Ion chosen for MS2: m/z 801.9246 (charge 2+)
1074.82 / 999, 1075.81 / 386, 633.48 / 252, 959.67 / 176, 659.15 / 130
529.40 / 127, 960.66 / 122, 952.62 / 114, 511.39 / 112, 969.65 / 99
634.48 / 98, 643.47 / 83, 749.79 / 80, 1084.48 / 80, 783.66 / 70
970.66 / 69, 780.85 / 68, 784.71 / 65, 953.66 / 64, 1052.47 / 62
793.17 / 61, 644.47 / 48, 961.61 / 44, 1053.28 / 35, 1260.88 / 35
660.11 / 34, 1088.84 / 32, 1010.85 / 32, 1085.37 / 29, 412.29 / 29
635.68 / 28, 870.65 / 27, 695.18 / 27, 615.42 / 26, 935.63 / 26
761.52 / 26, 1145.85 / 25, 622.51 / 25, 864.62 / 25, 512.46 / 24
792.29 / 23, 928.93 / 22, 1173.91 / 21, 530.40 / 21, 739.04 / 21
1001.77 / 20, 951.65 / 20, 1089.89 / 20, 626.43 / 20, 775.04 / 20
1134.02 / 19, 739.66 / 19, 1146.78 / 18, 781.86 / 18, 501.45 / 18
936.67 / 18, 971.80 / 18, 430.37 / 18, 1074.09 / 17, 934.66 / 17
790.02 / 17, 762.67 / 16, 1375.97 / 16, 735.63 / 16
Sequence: VDQSVPIEITVGAM(+15.99)K
Posterior probability: 0.98
Other candidates: none close
Elemental formula: C69H119N17O24S
Error: +0.7 ppm
Protein match: NADP-dependent oxidoreductase domain-containing protein (SELMODRAFT_180766, D8SLF7)
Location: 132-146
Observed mass: 1601.835 Da
Order taken from the database: V1-D2, P6-I7, E8-I9, T10-K15
Identified fragments:
b4-H2O	412.29
b5-H2O	511.39
b5	529.40
b5+i	530.40
y6	622.51
y13^2	695.18
precursor-H2O^2	793.17
y8	864.62
y9-H2O	959.67
y9-H2O+i	960.66
y10	1074.82
y10+i	1075.81
y11	1173.91
y12	1260.88

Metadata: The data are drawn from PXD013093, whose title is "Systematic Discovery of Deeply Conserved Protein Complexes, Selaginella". Sample: Selaginella moellendorffii. Experimental condition: run type: fraction series; material: green tissue; extract: native protein extract, size exclusion chromatography; fraction: SEC fraction 26. The peptides come from proteins digested with trypsin. What were the spectra measured on? Orbitrap Fusion Lumos. The fragment scans are low resolution (about ±0.5 m/z).